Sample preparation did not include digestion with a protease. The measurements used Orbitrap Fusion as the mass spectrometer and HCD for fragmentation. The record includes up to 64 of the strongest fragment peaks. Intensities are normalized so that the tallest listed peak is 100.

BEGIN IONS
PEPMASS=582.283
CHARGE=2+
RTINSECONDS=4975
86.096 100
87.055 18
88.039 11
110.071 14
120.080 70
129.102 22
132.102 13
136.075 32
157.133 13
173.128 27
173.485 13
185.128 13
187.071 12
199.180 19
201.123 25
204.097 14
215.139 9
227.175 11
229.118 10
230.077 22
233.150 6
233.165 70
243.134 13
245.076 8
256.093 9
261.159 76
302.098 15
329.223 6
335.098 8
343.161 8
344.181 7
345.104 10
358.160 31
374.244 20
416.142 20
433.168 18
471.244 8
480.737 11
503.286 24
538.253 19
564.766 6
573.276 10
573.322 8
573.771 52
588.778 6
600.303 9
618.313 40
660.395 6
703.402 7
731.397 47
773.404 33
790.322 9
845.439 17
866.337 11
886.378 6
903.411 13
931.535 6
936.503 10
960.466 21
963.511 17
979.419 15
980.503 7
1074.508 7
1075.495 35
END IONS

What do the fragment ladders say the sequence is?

The precursor sits at m/z 582.283 with charge 2+, so the neutral mass is 1162.551 Da.

Starting from water plus a proton (19.018), the y series reads from the C-terminus:
y2 204.097: +185.079 = a gap consistent with A + N, or G + Q
y4 433.168: +229.071 = a gap consistent with D + N
y 790.322: +357.154 = a gap of unknown composition
y 903.411: +113.089 = L/I
Delta mass, final y ion to intact peptide (MH+): 260.15 = a gap consistent with F + L/I

Reading the b ions from the N-terminus, with a proton (1.007) as the start:
b2 261.159: +260.152 = a gap consistent with F + L/I
b3 374.244: +113.085 = L/I
b4 503.286: +129.042 = E
b5 618.313: +115.027 = D
b6 731.397: +113.084 = L/I
b7 845.439: +114.042 = N
b8 960.466: +115.027 = D
b9 1074.508: +114.042 = N
Difference between MH+ less water and the last b ion: 71.04 = A

The steps fix (260.152 Da)LEDLNDNA, where a mass stands for residues that they leave open. L is written for L/I.

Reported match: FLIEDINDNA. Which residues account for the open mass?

Gap 260.152 -> FL (260.152)
Calculated mass 1162.551 Da; observed 1162.551 Da.

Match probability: 99%
Peak assignments: [(86.096, "imm(L/I)"), (87.055, "imm(N)"), (88.039, "imm(D)"), (120.080, "imm(F)"), (187.071, "y(2)-NH3"), (199.180, "internal-LI-CO"), (201.123, "internal-DI-CO"), (204.097, "y(2)"), (215.139, "internal-IE-CO"), (227.175, "internal-LI"), (229.118, "internal-DI"), (230.077, "internal-ND"), (233.165, "a(2)"), (243.134, "internal-IE"), (245.076, "internal-ED"), (261.159, "b(2)"), (302.098, "y(3)-NH3"), (343.161, "internal-DIN"), (358.160, "internal-IED"), (374.244, "b(3)"), (416.142, "y(4)-NH3"), (433.168, "y(4)"), (471.244, "internal-LIED"), (503.286, "b(4)"), (573.276, "precursor-H2O^2"), (573.771, "precursor-NH3^2"), (600.303, "b(5)-H2O"), (618.313, "b(5)"), (703.402, "a(6)"), (731.397, "b(6)"), (790.322, "y(7)"), (845.439, "b(7)"), (886.378, "y(8)-NH3"), (903.411, "y(8)"), (960.466, "b(8)"), (1074.508, "b(9)")]